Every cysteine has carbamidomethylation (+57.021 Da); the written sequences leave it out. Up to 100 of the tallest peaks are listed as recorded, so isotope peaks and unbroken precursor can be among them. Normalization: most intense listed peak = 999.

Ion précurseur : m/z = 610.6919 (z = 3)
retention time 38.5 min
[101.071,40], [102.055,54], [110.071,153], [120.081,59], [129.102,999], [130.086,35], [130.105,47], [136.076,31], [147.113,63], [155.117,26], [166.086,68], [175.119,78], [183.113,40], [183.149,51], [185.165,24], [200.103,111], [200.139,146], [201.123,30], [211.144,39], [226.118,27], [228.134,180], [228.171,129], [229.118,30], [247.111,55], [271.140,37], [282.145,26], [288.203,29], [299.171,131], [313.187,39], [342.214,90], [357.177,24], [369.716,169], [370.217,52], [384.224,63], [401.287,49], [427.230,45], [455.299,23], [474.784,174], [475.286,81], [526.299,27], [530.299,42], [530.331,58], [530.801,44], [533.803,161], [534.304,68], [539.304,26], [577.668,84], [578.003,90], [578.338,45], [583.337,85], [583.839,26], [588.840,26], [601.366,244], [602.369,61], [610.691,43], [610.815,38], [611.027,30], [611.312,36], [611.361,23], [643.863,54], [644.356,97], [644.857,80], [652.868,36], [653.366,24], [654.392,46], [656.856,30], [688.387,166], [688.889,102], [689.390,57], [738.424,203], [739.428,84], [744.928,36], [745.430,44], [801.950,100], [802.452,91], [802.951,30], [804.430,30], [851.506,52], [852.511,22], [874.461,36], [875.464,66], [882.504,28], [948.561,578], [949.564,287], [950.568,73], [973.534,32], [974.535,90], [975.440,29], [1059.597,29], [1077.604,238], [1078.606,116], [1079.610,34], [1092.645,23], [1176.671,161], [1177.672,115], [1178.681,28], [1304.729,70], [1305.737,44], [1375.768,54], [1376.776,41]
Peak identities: 948.56: y8+, 949.56: y8+ M+1, 601.37: y5+, 1077.60: y9+, 738.42: y6+, 228.13: int(NL), 474.78: y8++, 369.72: y6++, 688.39: y12++, 1176.67: y10+, 110.07: imm H, 200.14: int(NL-CO), 299.17: int(NLA), 228.17: b2+, 1078.61: y9+ M+1, 1177.67: y10+ M+1, 200.10: int(AQ), 688.89: y12++ M+1, 801.95: y14++, 644.36: y11-NH3++, 802.45: y14++ M+1, 342.21: b3+, 578.00: y15+++ M+1, 577.67: y15+++, 739.43: y6+ M+1, 475.29: y8++ M+1, 644.86: y11-NH3++ M+1, 175.12: y1+, 950.57: y8+ M+2, 1304.73: y11+, 602.37: y5+ M+1, 530.33: y4+, 689.39: y12++ M+2, 102.06: imm E, 643.86: y11-H2O++, 1375.77: y12+, 851.51: y7+, 370.22: y6++ M+1, 401.29: y3+, 654.39: b6+, 578.34: y15+++ M+2, 427.23: int(NLAQ), 530.80: y9-H2O++ M+1, 745.43: y13++ M+1, 1305.74: y11+ M+1, 610.69: precursor+++, 530.30: y9-H2O++, 1376.78: y12+ M+1, 101.07: imm Q, 211.14: b2-NH3+, 313.19: int(LAQ), 744.93: y13++, 652.87: y11++, 1079.61: y9+ M+2, 229.12: int(VE), 611.03: precursor+++ M+1, 802.95: y14++ M+2, 201.12: int(VE-CO), 1059.60: y9-H2O+, 288.20: y2+, 882.50: b8+, 1178.68: y10+ M+2, 588.84: y10++, 539.30: y9++, 653.37: y11++ M+1, 357.18: int(QVE), 611.36: precursor+++ M+2, 455.30: b4+, 1092.65: b10+, 852.51: y7+ M+1
Peptide candidates: {"VKNLAQVEPLHAEILR": "99%"}
Molecular formula: C82H140N24O23
Error: +0.8 ppm
Matched intensity: 71%
From protein: ABC-type organic anion transporter ABCA8 (ABCA8, O94911)
Precursor neutral mass: 1829.054 Da

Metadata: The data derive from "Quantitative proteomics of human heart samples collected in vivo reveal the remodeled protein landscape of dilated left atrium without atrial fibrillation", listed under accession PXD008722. Biological source: Homo sapiens. Sample details: material: right atrium biopsy; clinical group: mitral valve regurgitation; fraction: 10. Digestion: trypsin. Which instrument and fragmentation? Q Exactive and HCD.